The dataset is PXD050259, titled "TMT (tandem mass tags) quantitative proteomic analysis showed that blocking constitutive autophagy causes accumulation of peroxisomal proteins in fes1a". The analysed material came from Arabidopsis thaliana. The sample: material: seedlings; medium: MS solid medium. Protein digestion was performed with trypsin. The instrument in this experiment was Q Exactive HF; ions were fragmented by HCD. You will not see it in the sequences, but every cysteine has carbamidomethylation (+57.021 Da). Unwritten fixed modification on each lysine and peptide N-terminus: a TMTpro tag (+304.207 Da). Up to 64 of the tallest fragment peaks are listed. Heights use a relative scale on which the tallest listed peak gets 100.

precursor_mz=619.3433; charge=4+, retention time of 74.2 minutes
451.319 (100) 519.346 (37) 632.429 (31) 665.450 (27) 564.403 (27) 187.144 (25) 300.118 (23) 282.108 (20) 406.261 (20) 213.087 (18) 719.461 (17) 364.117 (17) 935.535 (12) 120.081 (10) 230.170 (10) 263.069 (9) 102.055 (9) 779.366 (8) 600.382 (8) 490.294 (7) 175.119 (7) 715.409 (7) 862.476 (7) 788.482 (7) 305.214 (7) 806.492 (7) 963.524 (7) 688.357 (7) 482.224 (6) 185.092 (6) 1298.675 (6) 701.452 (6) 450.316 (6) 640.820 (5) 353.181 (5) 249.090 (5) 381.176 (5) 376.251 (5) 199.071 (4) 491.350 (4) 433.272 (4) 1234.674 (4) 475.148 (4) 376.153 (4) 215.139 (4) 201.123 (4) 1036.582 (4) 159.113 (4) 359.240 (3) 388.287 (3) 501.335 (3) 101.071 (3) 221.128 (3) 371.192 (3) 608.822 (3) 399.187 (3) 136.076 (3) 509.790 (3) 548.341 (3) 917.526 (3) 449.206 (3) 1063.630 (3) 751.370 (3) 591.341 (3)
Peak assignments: 102.055 [imm E], 185.092 [internal PD-CO], 187.144 [internal TI-CO], 201.123 [internal LS], 213.087 [internal PD], 215.139 [internal TI], 249.090 [internal TM[+15.9949]], 263.069 [internal M[+15.9949]D], 282.108 [internal PDS-H2O], 300.118 [internal PDS], 305.214 [cleaved tag], 364.117 [internal TM[+15.9949]D], 376.153 [internal M[+15.9949]DI], 399.187 [internal PDSV], 406.261 [b1], 451.319 [y1], 491.350 [a2], 501.335 [b2-H2O], 519.346 [b2], 564.403 [y2], 632.429 [b3], 665.450 [y3], 701.452 [b4-H2O], 719.461 [b4], 788.482 [b5-H2O], 806.492 [b5], 917.526 [b6-H2O], 935.535 [b6], 1036.582 [b7], 1063.630 [y7]
ID: TILSSETM[+15.9949]DIPDSVTIK
Assignment confidence: very strong, 99%
Other contenders: -
Chemical formula: C95[13C]14H186N20[15N]4O37S; Error: -1.7 ppm; Bond coverage: 11 of 16; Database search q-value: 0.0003; Measured neutral mass: 2473.344 Da; Stretches of unproven order: M8-I10, P11-V14
Likely co-fragmented peptide: AGGECLTFDQLALR, charge 3, m/z 618.99; its peaks: 175.119 [y1], 359.240 [y3], 433.272 [b2], 490.294 [b3], 600.382 [y5], 715.409 [y6], 779.366 [b5], 862.476 [y7], 963.524 [y8]